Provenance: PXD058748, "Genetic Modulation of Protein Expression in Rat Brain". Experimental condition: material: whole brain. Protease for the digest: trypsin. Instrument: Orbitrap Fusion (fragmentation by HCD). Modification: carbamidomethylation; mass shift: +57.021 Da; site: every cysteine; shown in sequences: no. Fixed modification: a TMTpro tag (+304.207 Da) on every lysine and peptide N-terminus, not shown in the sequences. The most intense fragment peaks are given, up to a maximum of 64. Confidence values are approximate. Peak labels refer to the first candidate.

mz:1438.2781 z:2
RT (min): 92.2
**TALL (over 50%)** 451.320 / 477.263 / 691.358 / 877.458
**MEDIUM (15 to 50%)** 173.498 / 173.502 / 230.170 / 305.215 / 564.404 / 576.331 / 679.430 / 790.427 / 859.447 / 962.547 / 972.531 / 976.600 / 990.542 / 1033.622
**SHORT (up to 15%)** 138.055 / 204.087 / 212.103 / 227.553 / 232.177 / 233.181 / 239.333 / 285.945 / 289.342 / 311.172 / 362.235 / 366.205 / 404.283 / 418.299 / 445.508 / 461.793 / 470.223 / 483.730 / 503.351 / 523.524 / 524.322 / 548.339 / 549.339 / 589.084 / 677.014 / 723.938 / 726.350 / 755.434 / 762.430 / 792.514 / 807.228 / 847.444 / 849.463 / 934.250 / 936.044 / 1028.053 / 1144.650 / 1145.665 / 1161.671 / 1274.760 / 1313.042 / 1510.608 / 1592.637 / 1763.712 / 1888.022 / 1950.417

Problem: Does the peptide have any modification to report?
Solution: No, nothing to report.

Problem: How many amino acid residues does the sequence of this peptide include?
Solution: Residue count: 22.

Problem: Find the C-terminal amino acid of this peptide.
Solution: It is lysine (K).

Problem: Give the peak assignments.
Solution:
| m/z | ion |
|---|---|
| 212.103 | int(PN) |
| 305.215 | intact tag |
| 311.172 | int(PNV) |
| 362.235 | b1+ |
| 451.320 | y1+ |
| 477.263 | b2+ |
| 548.339 | a3+ |
| 564.404 | y2+ |
| 576.331 | b3+ |
| 679.430 | y3+ |
| 691.358 | b4+ |
| 762.430 | a5+ |
| 790.427 | b5+ |
| 792.514 | y4+ |
| 849.463 | a6+ |
| 859.447 | b6-H2O+ |
| 877.458 | b6+ |
| 962.547 | a7+ |
| 972.531 | b7-H2O+ |
| 976.600 | y6+ |
| 990.542 | b7+ |
| 1033.622 | y7+ |
| 1144.650 | y8-NH3+ |
| 1161.671 | y8+ |
| 1274.760 | y9+ |

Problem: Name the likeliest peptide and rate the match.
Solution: GDVDVSIPNVEGDLQGPSLDIK
Estimated probability: 0.99

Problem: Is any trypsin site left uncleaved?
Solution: No, none.

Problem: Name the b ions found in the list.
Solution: b1, b2, b3, b4, b5, b6 and b7.

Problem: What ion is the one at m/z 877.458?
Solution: Assignment for m/z 877.458: b6+, i.e. the first 6 residues (GDVDVS), charge 1+.

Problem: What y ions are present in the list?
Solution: y1, y2, y3, y4, y6, y7, y8 and y9.